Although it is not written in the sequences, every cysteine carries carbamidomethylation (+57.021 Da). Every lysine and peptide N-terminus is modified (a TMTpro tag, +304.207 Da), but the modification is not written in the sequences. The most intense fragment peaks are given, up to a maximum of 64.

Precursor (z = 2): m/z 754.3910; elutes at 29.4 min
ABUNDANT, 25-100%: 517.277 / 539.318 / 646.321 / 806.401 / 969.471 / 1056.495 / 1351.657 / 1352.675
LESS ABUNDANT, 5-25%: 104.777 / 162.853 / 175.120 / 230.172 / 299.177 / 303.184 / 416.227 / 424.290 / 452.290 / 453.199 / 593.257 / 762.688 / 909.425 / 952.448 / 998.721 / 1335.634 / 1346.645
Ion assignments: 175.120 = y1, 416.227 = y4, 517.277 = y5, 646.321 = y6, 969.471 = y9, 1056.495 = y10, 452.290 = b1, 539.318 = b2, 952.448 = y9-NH3, 424.290 = a1, 453.199 = int. PPEE
Peptide: FSPPEETGPSR
Confidence in the match: 99%
Alternatives: nothing close
PTMs: only the fixed ones; Formula: C60[13C]7H103N15[15N]2O22; Calculated mass: 1506.7639 Da; Matched intensity: 43%; Bond coverage: 6 of 10; From protein: Transport and Golgi organization protein 1 homolog (Mia3, Q8BI84); Residues: 609-619; Organism: Mus musculus; Measured neutral mass: 1506.767 Da

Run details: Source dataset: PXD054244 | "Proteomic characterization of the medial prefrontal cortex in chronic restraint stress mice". Source species: Mus musculus. Experimental condition: material: medial prefrontal cortex. The digest was prepared with trypsin. What were the spectra measured on? Orbitrap Fusion Lumos.